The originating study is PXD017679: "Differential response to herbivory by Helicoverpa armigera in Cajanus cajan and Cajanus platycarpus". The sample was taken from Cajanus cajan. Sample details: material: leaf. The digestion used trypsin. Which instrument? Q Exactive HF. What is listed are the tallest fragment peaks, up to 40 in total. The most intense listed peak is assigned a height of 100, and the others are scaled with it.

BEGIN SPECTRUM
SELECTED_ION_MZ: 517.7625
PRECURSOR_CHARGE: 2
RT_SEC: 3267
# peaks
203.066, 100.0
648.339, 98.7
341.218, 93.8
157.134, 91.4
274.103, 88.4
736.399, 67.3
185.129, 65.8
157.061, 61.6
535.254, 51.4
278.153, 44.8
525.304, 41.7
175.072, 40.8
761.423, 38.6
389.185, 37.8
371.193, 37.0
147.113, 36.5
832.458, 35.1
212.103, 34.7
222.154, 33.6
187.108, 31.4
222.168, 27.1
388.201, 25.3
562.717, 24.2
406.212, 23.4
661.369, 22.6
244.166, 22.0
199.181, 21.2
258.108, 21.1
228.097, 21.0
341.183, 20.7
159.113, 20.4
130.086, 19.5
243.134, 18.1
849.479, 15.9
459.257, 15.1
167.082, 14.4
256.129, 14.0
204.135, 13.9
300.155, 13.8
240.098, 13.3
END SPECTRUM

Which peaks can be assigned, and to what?
y1 (147.113), y2 (278.153), y3 (406.212), y4 (535.254), y5 (648.339), y6 (761.423), y7 (832.458), b2 (203.066), b3 (274.103), y1-NH3 (130.086), y3-H2O (388.201), y3-NH3 (389.185), a2 (175.072), int(EQ-H2O) (240.098), int(LE) (243.134), int(EQ) (258.108), int(DAL) (300.155), int(LEQ) (371.193)

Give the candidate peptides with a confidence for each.
SDALLEQMK
Confidence: almost certain
Next best: none found
Probably co-isolated: ALLPNPSPPK (2+), giving b2 (185.129), y2 (244.166), y3 (341.218), y5 (525.304), y7 (736.399), y8 (849.479)